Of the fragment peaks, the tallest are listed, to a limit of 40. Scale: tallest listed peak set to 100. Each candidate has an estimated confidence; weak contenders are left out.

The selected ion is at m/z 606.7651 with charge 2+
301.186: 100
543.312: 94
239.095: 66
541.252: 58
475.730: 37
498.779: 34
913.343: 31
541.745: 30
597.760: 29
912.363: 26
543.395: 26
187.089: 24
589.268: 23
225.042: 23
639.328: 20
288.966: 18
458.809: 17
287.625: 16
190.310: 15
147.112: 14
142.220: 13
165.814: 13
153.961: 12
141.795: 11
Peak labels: 147.112: y1+ +K, 301.186: y3+ +PG, 639.328: y6+ +SNH, 475.730: y9++ +SSH, 541.252: y10++ +M, 912.363: b8+, 597.760: precursor-H2O++
Call: MMSSHSNHPGK
Confidence: very strong
Could also be: nothing close
Chemical formula: C48H77N17O16S2
Calculated monoisotopic mass: 1211.5176 Da
Precursor mass error: -1.6 ppm
Matched intensity: 38%
Bond coverage: 5 of 10
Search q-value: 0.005
From protein: Zinc finger protein 280C (ZNF280C, Q8ND82)
Protein positions: 658-668
Protein's organism: Homo sapiens
Specificity: one end was not made by the enzyme
Order not shown by the fragments: S3-H5, S6-H8, P9-G10

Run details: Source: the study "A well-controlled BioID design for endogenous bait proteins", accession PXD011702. organism=Homo sapiens. The study develops a BioID proximity-labelling design for endogenous p53 in which a T2A-BirA* module is knocked into the TP53 locus and a base editor converts T2A cleavage into a p53-BirA* fusion, giving isogenic control and bait populations. Endogenous-design samples are compared with forced overexpression of p53-BirA* and parental controls by label-free quantification after doxorubicin treatment, in biological triplicate. Recorded for this sample: strain: HCT116; material: cells; treatment: doxorubicin and biotin; dose: doxorubicin 1 µM; biotin 50 µM; time: 24 h; medium: McCoy's 5A with dialyzed FBS; extract: streptavidin enrichment of biotinylated proteins. The sample was digested using trypsin. The mass spectrometer used for acquisition was Q Exactive. The peak lists were processed by MaxQuant, which moves fragments of known charge to their 1+ m/z.